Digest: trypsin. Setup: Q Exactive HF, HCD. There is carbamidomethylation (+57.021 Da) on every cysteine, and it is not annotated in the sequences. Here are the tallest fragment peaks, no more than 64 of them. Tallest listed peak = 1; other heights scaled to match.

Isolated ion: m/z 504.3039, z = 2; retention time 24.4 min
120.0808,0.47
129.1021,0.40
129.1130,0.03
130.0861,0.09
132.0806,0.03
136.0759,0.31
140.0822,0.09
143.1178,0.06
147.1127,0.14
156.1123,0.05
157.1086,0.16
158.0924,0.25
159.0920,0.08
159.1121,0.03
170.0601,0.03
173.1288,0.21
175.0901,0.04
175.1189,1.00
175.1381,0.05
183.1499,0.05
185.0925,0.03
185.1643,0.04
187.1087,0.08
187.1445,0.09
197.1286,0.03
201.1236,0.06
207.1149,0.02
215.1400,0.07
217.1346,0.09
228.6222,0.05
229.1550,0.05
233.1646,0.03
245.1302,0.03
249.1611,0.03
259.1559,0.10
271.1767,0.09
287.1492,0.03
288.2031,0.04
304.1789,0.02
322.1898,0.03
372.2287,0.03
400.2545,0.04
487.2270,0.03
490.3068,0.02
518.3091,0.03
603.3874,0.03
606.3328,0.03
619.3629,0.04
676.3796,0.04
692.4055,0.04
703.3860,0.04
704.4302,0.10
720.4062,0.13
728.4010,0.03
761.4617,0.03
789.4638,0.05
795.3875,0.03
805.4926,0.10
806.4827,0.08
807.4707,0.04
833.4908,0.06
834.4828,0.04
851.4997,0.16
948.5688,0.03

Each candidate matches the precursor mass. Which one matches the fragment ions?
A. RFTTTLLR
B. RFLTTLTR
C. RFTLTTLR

C; RFTLTTLR. Count the b and y ions that match: 8 for A, 8 for B and 11 for C.

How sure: 99%
Marked peaks: 120.08 F immonium, 129.11 a1, 157.11 y1-H2O, 158.09 y1-NH3, 175.12 y1, 187.14 int(TL-CO), 197.13 int(TL-H2O), 215.14 int(TL), 271.18 y2-NH3, 287.15 b2-NH3, 288.20 y2, 304.18 b2, 372.23 y3-NH3, 490.31 y4, 518.31 b4, 603.39 y5, 619.36 b5, 703.39 b6-NH3, 704.43 y6, 720.41 b6, 805.49 a7, 833.49 b7, 834.48 y7-NH3, 851.50 y7